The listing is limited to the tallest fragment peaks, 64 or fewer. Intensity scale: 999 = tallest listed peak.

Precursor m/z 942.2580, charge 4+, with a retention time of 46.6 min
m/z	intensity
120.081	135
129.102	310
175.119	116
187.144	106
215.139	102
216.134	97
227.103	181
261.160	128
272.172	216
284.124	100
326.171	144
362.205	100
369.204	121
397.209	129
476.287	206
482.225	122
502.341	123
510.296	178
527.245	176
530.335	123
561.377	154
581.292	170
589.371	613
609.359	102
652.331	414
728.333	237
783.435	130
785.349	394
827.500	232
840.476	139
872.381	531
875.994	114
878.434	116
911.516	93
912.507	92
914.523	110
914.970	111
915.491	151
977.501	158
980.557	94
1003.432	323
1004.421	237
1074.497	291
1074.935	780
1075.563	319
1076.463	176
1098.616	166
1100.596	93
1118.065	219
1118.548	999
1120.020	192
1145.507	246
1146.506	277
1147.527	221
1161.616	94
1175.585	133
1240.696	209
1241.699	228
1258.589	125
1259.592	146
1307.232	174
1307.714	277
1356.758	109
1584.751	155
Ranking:
1. LTDGSAPADLLVSGGVITAKAPAGTLLESAAEKALDASGK [60%]
Precursor neutral mass: 3765.003 Da
Ions assigned:
ion	m/z
y1-H2O	129.102
a2	187.144
b2	215.139
y4	362.205
b6-H2O	527.245
y19^2+	914.970
y23^2+	1100.596
y13-NH3	1259.592
y28^2+	1307.232
y29^2+	1356.758

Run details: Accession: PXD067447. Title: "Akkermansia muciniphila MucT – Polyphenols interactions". Species of origin: Akkermansia muciniphila ATCC BAA-835. Recorded for this sample: strain: MucT (ATCC BAA-835); material: cells; medium: basal medium; treatment: vehicle control; time: 12 h. Cleaved with trypsin. The spectra come from Orbitrap Exploris 480, and fragmentation was by HCD.